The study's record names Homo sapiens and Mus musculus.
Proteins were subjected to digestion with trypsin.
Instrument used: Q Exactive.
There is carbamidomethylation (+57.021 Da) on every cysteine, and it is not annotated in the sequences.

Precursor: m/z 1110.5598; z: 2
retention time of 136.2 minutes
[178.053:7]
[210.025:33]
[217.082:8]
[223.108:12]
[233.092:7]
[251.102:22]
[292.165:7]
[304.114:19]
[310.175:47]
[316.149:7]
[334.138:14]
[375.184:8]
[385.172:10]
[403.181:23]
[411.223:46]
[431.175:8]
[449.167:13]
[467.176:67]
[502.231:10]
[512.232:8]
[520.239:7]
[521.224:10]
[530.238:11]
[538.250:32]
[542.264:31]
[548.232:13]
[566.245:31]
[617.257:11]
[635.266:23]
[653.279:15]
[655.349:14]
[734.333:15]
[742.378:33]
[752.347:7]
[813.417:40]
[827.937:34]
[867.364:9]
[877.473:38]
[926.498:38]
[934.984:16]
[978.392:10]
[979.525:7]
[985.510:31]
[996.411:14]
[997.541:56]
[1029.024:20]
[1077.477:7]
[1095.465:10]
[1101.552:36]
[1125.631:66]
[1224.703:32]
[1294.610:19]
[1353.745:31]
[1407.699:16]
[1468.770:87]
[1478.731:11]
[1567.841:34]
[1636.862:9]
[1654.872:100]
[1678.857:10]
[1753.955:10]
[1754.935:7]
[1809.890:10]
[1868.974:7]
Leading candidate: YSTDVSVDEVKALASLMTYK
Estimated confidence: 99%
Monoisotopic mass: 2219.1032 Da
Precursor mass error: +0.9 ppm
Cleavages seen: 18 of 19
Observed mass: 2219.105 Da
Order taken from the database: Y19-K20
Fragment annotation: 310.175 [y2]; 411.223 [y3]; 542.264 [y4]; 655.349 [y5]; 742.378 [y6]; 813.417 [y7]; 926.498 [y8]; 997.541 [y9]; 1125.631 [y10]; 1224.703 [y11]; 1353.745 [y12]; 1468.770 [y13]; 1567.841 [y14]; 1654.872 [y15]; 827.937 [y15^2]; 1753.955 [y16]; 877.473 [y16^2]; 1868.974 [y17]; 934.984 [y17^2]; 985.510 [y18^2]; 1029.024 [y19^2]; 251.102 [b2]; 467.176 [b4]; 566.245 [b5]; 653.279 [b6]; 752.347 [b7]; 867.364 [b8]; 996.411 [b9]; 1294.610 [b12]; 1407.699 [b13]; 1478.731 [b14]; 1678.857 [b16]; 1809.890 [b17]; 292.165 [y2-H2O]; 979.525 [y9-H2O]; 1636.862 [y15-H2O]; 233.092 [b2-H2O]; 334.138 [b3-H2O]; 449.167 [b4-H2O]; 548.232 [b5-H2O]; 635.266 [b6-H2O]; 734.333 [b7-H2O]; 978.392 [b9-H2O]; 1077.477 [b10-H2O]; 223.108 [a2]; 538.250 [a5]; 1101.552 [precursor-H2O^2]; 217.082 [int(TD)]; 304.114 [int(STD)]; 316.149 [int(TDV)]; 403.181 [int(STDV)]; 431.175 [int(SVDE)]